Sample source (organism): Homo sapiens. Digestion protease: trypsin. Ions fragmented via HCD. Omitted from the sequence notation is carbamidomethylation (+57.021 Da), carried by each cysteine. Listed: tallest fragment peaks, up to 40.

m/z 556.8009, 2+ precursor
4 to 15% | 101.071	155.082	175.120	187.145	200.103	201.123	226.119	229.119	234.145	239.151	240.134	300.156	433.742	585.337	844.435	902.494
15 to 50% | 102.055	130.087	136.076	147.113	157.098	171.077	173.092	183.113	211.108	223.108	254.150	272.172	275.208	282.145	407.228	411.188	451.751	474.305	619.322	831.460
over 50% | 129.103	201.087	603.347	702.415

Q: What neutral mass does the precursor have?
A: Taking the proton mass 1.00728 off the m/z and then multiplying by 2 gives 1111.587 Da.

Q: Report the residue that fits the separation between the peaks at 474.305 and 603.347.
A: Peak-to-peak difference 129.042; matches glutamate (E), residue mass 129.043.

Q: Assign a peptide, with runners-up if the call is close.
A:
* (pyro)-QVAEVEAQKK (confidence 0.99)

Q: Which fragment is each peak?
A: imm(Q) 101.071, imm(E) 102.055, y1-H2O 129.103, y1-NH3 130.087, y1 147.113, int AE-CO 173.092, a2 183.113, int AQ 200.103, int AE 201.087, int EV-CO 201.123, b2 211.108, int EV 229.119, a3 254.150, y2 275.208, b3 282.145, int VAE 300.156, y7-H2O 2+ 407.228, b4 411.188, y8 2+ 451.751, y4 474.305, y5-H2O 585.337, y5 603.347, y6 702.415, y7 831.460, y8 902.494